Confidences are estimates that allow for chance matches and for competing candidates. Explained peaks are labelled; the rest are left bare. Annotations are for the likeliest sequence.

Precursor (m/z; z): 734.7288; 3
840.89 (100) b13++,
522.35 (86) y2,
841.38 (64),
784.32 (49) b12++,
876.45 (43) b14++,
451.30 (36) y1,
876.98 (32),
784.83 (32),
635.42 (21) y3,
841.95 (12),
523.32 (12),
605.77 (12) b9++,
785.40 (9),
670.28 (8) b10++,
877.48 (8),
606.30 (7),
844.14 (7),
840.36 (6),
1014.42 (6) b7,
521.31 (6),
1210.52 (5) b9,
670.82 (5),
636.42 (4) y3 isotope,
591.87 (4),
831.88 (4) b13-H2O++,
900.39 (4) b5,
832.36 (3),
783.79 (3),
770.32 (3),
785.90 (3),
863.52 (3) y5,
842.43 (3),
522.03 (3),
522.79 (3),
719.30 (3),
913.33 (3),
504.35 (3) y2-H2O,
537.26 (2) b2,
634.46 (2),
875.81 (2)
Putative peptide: [TMTpro]-TMSEM[Oxidation]GGPVEDLIAK[TMTpro] [0.90]; [TMTpro]-TM[Oxidation]SEMGGPVEDLIAK[TMTpro] [0.05]
Too few site-determining ions to place the modification firmly.
Chemical formula: C82[13C]14H162N18[15N]4O31S2 | Explained intensity: 62% | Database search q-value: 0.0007 | Observed mass: 2201.165 Da

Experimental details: Organism of origin: Macaca mulatta. Experimental condition: run type: fraction series; material: seminal fluid; mixed conditions: pre-THC, moderate THC, heavy THC and post-discontinuation samples plus pooled reference. The proteins had been digested by trypsin. Which instrument? Orbitrap Fusion. Fragment masses are of low resolution, good to about 0.5 m/z.